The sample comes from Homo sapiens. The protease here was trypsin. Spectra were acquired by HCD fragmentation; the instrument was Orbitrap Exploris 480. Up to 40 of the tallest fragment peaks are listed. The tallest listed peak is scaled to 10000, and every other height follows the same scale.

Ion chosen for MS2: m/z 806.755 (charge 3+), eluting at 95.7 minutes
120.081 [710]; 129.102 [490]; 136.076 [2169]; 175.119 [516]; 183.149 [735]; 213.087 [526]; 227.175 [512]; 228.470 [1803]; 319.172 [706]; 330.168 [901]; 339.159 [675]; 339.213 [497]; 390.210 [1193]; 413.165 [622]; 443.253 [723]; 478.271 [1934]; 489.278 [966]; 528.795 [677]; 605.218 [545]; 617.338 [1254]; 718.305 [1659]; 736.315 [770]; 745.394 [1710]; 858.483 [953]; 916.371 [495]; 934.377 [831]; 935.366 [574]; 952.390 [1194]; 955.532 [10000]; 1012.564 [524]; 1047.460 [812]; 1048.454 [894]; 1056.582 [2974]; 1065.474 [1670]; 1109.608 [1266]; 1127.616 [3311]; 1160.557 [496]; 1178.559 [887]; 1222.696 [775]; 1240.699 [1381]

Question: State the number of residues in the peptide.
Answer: Residues: 22.

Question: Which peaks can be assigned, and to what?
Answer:
136.076  imm Y
175.119  y1
213.087  b2-H2O
227.175  internal IL
319.172  y3
330.168  internal ISE
390.210  y4
443.253  internal ISEI
478.271  y9^2
489.278  y5
528.795  y10^2
605.218  b5-H2O
617.338  y6
718.305  b6-H2O
736.315  b6
745.394  y7
858.483  y8
934.377  b8-H2O
935.366  b8-NH3
952.390  b8
955.532  y9
1047.460  b9-H2O
1048.454  b9-NH3
1056.582  y10
1065.474  b9
1109.608  y11-H2O
1127.616  y11
1160.557  b10-H2O
1178.559  b10
1222.696  y12-H2O
1240.699  y12

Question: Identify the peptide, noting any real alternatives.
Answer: ETYDNISEILIATPLQQVASGR [almost certain, 99%]

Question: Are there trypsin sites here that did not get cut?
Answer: No missed sites.